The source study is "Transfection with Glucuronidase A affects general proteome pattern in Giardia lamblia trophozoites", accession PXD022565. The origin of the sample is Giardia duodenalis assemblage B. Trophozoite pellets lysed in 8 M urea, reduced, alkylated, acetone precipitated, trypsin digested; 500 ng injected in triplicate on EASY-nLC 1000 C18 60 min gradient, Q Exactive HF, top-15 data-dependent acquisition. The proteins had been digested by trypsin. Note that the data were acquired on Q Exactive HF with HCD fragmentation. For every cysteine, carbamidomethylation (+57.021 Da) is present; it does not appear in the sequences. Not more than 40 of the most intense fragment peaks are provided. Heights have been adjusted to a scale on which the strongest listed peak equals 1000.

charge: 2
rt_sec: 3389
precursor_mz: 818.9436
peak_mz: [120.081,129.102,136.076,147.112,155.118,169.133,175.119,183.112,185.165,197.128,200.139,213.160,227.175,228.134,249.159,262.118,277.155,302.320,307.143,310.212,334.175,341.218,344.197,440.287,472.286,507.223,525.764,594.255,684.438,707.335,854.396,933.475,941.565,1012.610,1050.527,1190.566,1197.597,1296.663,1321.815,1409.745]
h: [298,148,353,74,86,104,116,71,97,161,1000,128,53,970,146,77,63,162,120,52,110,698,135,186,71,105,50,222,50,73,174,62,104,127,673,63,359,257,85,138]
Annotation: 147.112 = y1 +K, 307.143 = y2 +C, 507.223 = y4 +AE, 594.255 = y5 +S, 707.335 = y6 +I, 1050.527 = y9 +PVF, 525.764 = y9^2, 1197.597 = y10 +F, 1296.663 = y11 +V, 1409.745 = y12 +I, 228.134 = b2 +NI, 341.218 = b3 +I, 440.287 = b4 +V, 129.102 = y1-H2O, 200.139 = a2, 169.133 = internal-PV-CO, 185.165 = internal-IV-CO, 197.128 = internal-PV, 213.160 = internal-IV, 227.175 = internal-II, 344.197 = internal-VFP, 120.081 = imm(F)
Best hit: NIIVFPVFISAECK (0.99)
Share of listed intensity explained: 75%
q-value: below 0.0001